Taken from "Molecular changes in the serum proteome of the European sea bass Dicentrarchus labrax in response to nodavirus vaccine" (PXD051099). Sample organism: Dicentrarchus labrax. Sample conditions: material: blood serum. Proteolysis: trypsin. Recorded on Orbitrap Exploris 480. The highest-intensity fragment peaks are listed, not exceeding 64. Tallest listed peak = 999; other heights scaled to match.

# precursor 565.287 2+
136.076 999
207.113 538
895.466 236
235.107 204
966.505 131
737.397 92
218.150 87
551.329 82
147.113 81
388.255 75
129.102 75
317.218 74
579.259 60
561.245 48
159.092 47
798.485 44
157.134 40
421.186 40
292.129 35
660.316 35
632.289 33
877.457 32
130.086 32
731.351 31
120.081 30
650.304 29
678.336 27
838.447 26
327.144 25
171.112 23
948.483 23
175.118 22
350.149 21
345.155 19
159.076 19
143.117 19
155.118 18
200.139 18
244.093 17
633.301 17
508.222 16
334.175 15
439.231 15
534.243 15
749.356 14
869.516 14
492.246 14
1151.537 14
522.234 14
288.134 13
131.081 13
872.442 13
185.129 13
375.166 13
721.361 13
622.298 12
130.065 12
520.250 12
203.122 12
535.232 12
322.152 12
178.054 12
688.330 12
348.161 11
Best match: YAGTWYAVAK
Posterior probability: 0.99
Formula: C55H76N12O14
Calculated monoisotopic mass: 1128.5604 Da
Explained intensity: 83%
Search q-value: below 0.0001
Precursor neutral mass: 1128.559 Da
Annotated peaks: 136.076 -> Imm-Y; 207.113 -> a2; 895.466 -> y8; 235.107 -> b2; 966.505 -> y9; 737.397 -> y6; 218.150 -> y2; 147.113 -> y1; 388.255 -> y4; 129.102 -> y1-H2O; 317.218 -> y3; 579.259 -> b5; 561.245 -> b5-H2O; 159.092 -> Imm-W; 421.186 -> internal-WYA; 292.129 -> b3; 877.457 -> y8-H2O; 130.086 -> y1-NH3; 838.447 -> y7; 327.144 -> internal-GTW-H2O; 171.112 -> internal-AV; 350.149 -> internal-WY; 345.155 -> internal-GTW; 159.076 -> internal-GT; 143.117 -> internal-AV-CO; 200.139 -> y2-H2O; 508.222 -> internal-GTWY; 334.175 -> internal-YAV; 439.231 -> y8-H2O++; 522.234 -> internal-TWYA; 288.134 -> internal-TW; 131.081 -> internal-GT-CO; 375.166 -> b4-H2O; 322.152 -> internal-WY-CO